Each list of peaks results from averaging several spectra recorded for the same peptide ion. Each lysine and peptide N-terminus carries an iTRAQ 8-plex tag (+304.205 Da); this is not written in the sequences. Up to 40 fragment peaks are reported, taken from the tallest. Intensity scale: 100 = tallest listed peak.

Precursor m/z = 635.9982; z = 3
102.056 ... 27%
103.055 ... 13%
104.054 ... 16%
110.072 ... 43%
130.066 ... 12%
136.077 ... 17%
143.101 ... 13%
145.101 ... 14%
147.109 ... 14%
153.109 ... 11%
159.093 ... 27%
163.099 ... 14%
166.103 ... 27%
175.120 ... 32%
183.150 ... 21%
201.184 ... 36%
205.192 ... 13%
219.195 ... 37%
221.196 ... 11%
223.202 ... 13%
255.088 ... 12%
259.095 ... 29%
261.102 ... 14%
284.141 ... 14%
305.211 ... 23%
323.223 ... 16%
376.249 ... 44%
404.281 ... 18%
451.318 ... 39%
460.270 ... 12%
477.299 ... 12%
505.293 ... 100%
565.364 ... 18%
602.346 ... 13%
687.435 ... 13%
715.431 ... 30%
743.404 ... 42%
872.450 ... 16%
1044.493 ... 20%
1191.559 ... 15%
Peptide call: AEPLFGDEPWWVR
Certainty: confident, 99%
Mods: only the fixed ones; Explained intensity: 47%; Bond coverage: 9 of 12
What each peak is: 102.06: immonium E, 159.09: immonium W, 175.12: y1, 305.21: intact tag, 376.25: b1, 460.27: y3, 477.30: a2, 505.29: b2, 602.35: b3, 687.44: a4, 715.43: b4, 743.40: y5, 872.45: y6, 1044.49: y8, 1191.56: y9

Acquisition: The biological material was derived from Escherichia coli. Fragmentation: HCD.